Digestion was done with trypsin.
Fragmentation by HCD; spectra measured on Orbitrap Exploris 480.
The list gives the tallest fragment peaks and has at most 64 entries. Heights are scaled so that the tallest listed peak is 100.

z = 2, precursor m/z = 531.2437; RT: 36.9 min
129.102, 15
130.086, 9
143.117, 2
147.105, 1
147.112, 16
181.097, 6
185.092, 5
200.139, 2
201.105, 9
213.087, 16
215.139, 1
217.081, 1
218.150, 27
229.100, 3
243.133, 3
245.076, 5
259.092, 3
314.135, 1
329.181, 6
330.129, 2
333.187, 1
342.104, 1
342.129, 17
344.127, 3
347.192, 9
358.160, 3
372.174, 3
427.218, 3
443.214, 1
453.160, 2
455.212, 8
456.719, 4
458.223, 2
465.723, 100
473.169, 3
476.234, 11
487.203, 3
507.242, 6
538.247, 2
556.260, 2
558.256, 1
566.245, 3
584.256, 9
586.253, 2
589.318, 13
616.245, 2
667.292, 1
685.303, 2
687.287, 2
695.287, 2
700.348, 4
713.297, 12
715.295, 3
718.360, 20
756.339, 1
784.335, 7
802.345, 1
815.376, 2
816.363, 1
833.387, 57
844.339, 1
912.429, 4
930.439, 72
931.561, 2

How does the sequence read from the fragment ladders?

In neutral form, the 2+ precursor at m/z 531.2437 has a mass of 1060.473 Da.

y ions, from the C-terminus, starting at water plus a proton (19.018):
y1 147.112: +128.094 = K
y2 218.150: +71.038 = A
y3 347.192: +129.042 = E
y4 476.234: +129.042 = E
y5 589.318: +113.084 = L/I
y6 718.360: +129.042 = E
y7 833.387: +115.027 = D
y8 930.439: +97.052 = P
Spacing between the final y ion and MH+: 131.04 = M

b series (read from the N-terminus; start 1.007, a proton):
b2 229.100: +228.093 = a gap that could be D + L/I, or E + V, or M + P, or N + N
b3 344.127: +115.027 = D
b4 473.169: +129.042 = E
b5 586.253: +113.084 = L/I
b6 715.295: +129.042 = E
b7 844.339: +129.044 = E
Gap from the last b ion to MH+ - H2O: 199.13 = a gap that could be A + K

So the match is MPDELEEAK, and its mass works out to 1060.475 Da. The masses do not tell L from I, so that choice is not read from the ladders.

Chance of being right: 0.99
Interpreted peaks:
y1-H2O: 129.102
y1-NH3: 130.086
y1: 147.112
internal PD-CO: 185.092
y2-H2O: 200.139
a2: 201.105
internal PD: 213.087
internal EL-CO: 215.139
internal DE-CO: 217.081
y2: 218.150
b2: 229.100
internal EL: 243.133
internal DE: 245.076
internal EE: 259.092
y3-H2O: 329.181
internal EEA: 330.129
internal PDE: 342.129
b3: 344.127
y3: 347.192
internal DEL: 358.160
internal ELE: 372.174
internal LEEA: 443.214
internal PDEL: 455.212
y8-H2O++: 456.719
y4-H2O: 458.223
y8++: 465.723
b4: 473.169
y4: 476.234
internal DELE: 487.203
a5: 558.256
internal PDELE: 584.256
b5: 586.253
y5: 589.318
y6-H2O: 700.348
internal PDELEE: 713.297
b6: 715.295
y6: 718.360
y7-H2O: 815.376
y7-NH3: 816.363
y7: 833.387
b7: 844.339
y8-H2O: 912.429
y8: 930.439